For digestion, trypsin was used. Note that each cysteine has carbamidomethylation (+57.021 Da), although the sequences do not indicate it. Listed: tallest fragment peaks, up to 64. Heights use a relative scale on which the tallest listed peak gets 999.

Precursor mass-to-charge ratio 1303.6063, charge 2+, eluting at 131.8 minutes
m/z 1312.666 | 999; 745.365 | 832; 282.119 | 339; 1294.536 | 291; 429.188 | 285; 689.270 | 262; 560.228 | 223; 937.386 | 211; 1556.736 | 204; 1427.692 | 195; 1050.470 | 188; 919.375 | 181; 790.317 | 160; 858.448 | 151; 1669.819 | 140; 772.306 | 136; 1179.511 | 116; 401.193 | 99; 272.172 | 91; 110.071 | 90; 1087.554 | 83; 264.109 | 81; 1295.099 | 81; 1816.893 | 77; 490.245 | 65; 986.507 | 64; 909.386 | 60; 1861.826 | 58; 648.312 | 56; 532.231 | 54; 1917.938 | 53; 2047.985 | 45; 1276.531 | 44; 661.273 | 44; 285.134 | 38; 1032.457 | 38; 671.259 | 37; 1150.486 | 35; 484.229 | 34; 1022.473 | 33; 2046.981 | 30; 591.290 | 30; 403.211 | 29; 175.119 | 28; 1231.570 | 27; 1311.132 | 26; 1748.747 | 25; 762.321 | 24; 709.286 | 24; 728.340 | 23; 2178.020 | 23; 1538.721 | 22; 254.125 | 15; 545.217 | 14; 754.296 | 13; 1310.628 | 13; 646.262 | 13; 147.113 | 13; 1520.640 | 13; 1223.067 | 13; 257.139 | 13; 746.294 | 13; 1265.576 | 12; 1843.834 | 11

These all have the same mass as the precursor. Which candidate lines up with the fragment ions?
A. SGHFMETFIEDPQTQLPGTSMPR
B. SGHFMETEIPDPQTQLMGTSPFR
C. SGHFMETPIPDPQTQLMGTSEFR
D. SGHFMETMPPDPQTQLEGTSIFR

A, namely SGHFMETFIEDPQTQLPGTSMPR. b and y ions matched: 30 for A, 13 for B, 12 for C and 11 for D.

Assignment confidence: 0.99
Fragment ions:
ion	m/z
immonium H	110.071
y1	175.119
a3	254.125
int. HF-CO	257.139
b3-H2O	264.109
y2	272.172
b3	282.119
int. HF	285.134
a4	401.193
y3	403.211
b4	429.188
y4	490.245
a5	532.231
int. HFME	545.217
b5	560.228
y5	591.290
y6	648.312
a6	661.273
b6-H2O	671.259
b6	689.270
y7-NH3	728.340
y7	745.365
a7	762.321
b7-H2O	772.306
b7	790.317
y8	858.448
a8	909.386
b8-H2O	919.375
b8	937.386
y9	986.507
a9	1022.473
b9-H2O	1032.457
b9	1050.470
y10	1087.554
b10	1179.511
y21-NH3^2	1223.067
y21^2	1231.570
b11-H2O	1276.531
b11	1294.536
parent-NH3^2	1295.099
y12	1312.666
y13	1427.692
y14-H2O	1538.721
y14	1556.736
y15	1669.819
b15	1748.747
y16	1816.893
b16-H2O	1843.834
b16	1861.826
y17	1917.938
y18	2046.981
y18 isotope	2047.985
y19	2178.020